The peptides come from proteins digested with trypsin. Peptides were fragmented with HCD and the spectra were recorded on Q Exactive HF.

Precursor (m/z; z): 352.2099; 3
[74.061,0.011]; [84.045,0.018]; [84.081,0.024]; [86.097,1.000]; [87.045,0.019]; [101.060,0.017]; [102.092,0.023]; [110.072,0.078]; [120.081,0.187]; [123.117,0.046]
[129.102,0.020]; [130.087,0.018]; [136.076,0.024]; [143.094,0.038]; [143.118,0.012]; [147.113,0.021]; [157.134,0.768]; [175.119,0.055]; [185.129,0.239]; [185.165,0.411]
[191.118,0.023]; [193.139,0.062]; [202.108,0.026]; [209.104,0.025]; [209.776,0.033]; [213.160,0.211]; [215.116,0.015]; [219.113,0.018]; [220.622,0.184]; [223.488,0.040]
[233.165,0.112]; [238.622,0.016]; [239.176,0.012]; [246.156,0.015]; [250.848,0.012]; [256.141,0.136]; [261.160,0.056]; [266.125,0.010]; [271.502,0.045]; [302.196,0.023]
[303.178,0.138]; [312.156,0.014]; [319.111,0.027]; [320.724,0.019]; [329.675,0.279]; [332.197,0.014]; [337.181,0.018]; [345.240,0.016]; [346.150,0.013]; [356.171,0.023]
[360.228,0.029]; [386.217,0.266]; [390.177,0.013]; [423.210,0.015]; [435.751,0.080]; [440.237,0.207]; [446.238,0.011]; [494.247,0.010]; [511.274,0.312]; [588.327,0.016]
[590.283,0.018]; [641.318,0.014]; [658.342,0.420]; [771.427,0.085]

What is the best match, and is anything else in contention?
- ALVLFAHGAR (prob. 0.99)

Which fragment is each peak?
imm(L/I) 86.097, imm(H) 110.072, imm(F) 120.081, a2 157.134, y1 175.119, b2 185.129, int(LV-CO) 185.165, int(FA-CO) 191.118, int(AH) 209.104, int(LV) 213.160, int(FA) 219.113, y4^2+ 220.622, int(LF-CO) 233.165, y2 246.156, y5^2+ 256.141, int(LF) 261.160, int(AHG) 266.125, y3 303.178, y6^2+ 329.675, int(LFA) 332.197, int(FAH) 356.171, int(VLF) 360.228, y7^2+ 386.217, y4-NH3 423.210, y8^2+ 435.751, y4 440.237, y5-NH3 494.247, y5 511.274, y6-NH3 641.318, y6 658.342, y7 771.427

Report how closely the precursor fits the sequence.
The theoretical m/z is 352.2101, which gives an error of -0.5 ppm.

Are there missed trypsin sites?
None.